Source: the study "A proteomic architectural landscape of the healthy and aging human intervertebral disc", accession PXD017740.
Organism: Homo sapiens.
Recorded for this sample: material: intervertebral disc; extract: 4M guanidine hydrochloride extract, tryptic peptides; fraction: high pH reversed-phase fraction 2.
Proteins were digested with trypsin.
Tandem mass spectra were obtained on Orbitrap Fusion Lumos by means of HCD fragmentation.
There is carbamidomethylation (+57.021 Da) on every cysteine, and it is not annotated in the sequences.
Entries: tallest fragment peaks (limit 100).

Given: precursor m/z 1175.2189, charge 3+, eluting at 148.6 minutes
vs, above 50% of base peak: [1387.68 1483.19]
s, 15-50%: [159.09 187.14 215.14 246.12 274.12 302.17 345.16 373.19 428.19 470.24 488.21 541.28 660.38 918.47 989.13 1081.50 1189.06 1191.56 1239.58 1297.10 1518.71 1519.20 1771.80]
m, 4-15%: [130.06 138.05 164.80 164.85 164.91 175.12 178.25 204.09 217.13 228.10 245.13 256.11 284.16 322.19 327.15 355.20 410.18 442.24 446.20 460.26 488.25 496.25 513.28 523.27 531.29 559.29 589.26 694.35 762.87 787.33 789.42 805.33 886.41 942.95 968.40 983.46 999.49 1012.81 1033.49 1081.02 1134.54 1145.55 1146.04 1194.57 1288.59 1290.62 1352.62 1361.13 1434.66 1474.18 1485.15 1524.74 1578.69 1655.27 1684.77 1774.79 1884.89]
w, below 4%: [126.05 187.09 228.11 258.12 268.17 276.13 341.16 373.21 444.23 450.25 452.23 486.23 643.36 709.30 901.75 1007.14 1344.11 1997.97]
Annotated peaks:
immonium W: 159.09
y1: 175.12
a2: 187.14
b2: 215.14
int PF-CO: 217.13
int PF: 245.13
int SW-CO: 246.12
int SW-H2O: 256.11
int WA: 258.12
int SW: 274.12
int FQ: 276.13
b3-H2O: 284.16
b3: 302.17
y2: 322.19
int SWA-H2O: 327.15
int SWA: 345.16
int PVGT: 355.20
int PFQ: 373.19
int APFQ: 444.23
y3: 450.25
a4: 460.26
b4-H2O: 470.24
int PFQD: 488.21
b4: 488.25
a5: 531.29
b5-H2O: 541.28
b5: 559.29
int PFQDT: 589.26
y5-NH3: 643.36
y5: 660.38
y12++: 694.35
y13++: 762.87
y6: 789.42
y15++: 886.41
y7: 918.47
y16++: 942.95
y17++: 999.49
y8: 1033.49
y18++: 1081.02
y9: 1134.54
y19++: 1145.55
y19++ M+1: 1146.04
y20++: 1189.06
y10: 1191.56
y21++: 1239.58
y22-NH3++: 1288.59
y11: 1290.62
y22++: 1297.10
y23-NH3++: 1352.62
y23++: 1361.13
y12: 1387.68
y24++: 1434.66
y25-H2O++: 1474.18
y25++: 1483.19
y26++: 1518.71
y26++ M+1: 1519.20
y13: 1524.74
y28++: 1655.27
y14: 1684.77
y15: 1771.80
y16: 1884.89
y17: 1997.97
Best candidate: TISWAPFQDTSEYIISCHPVGTDEEPLQFR, 99%
Modified residues: only the fixed ones | Molecular formula: C158H231N39O51S | Theoretical neutral mass: 3522.6402 Da | Matched intensity: 77% | Cleavages seen: 27 of 29 | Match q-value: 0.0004 | Protein match: Fibronectin (FN1, P02751) | Measured neutral mass: 3522.635 Da